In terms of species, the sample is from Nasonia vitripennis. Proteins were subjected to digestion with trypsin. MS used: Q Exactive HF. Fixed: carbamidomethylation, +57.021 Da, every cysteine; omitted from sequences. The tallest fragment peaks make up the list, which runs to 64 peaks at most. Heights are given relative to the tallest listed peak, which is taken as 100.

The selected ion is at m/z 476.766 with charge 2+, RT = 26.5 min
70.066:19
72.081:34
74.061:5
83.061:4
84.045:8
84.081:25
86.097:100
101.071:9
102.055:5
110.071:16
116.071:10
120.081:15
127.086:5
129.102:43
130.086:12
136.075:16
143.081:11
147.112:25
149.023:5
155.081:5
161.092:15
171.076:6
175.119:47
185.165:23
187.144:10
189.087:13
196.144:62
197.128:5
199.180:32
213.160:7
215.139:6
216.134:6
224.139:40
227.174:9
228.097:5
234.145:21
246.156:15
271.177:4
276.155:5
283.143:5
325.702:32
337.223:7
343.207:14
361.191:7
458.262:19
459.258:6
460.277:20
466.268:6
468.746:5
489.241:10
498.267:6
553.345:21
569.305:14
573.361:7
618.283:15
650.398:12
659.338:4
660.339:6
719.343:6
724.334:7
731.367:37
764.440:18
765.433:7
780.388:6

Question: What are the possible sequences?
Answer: STGGPPIPAR (0.99)

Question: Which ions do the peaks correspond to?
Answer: immonium L/I 86.097, y1 175.119, y6(2+) 325.702, y5 553.345, immonium P 70.066, y8 764.440, y2 246.156, a2 161.092, y3 343.207, b2 189.087, y6 650.398, b2-H2O 171.076, immonium T 74.061, b3-H2O 228.097

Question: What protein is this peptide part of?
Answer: phosphoinositide 5-phosphatase (A0A7M7QGG0), residues 1101 to 1110; number of other genes with the same peptide: 1.